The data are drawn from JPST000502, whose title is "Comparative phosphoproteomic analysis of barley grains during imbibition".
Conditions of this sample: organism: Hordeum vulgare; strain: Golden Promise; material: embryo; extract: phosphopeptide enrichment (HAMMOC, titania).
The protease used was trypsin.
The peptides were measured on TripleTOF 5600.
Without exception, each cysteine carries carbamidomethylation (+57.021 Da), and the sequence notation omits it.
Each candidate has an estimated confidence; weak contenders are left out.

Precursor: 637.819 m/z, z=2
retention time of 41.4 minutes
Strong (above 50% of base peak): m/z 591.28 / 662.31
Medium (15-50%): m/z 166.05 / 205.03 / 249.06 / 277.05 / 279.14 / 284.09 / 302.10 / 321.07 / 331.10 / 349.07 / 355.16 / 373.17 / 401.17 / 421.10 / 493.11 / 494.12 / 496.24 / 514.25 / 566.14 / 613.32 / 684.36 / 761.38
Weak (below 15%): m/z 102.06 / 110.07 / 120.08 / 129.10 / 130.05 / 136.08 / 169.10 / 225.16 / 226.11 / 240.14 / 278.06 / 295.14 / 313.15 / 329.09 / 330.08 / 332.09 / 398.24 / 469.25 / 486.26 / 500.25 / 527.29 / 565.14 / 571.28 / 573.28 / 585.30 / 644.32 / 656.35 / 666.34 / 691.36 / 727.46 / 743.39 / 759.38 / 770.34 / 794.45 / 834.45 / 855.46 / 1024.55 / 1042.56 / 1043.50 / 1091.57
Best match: EGDVIVAPAGSIM[+15.9949]
Confidence: confident, 99%
Modified residues: oxidation on M13
Formula: C54H91N13O20S
Matched intensity: 45%
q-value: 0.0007
Peptide ends: one end was not made by the enzyme
Order not fixed by the main ion series: E1-D3, P8-S11
Peak identities: 166.05 [y(1)], 279.14 [y(2)], 591.28 [y(6)], 662.31 [y(7)], 761.38 [y(8)], 302.10 [b(3)], 401.17 [b(4)], 514.25 [b(5)], 613.32 [b(6)], 684.36 [b(7)], 573.28 [y(6)-18], 644.32 [y(7)-18], 284.09 [b(3)-18], 496.24 [b(5)-18], 666.34 [b(7)-18], 834.45 [b(9)-18], 1091.57 [b(12)-18], 102.06 [a(1)], 373.17 [a(4)]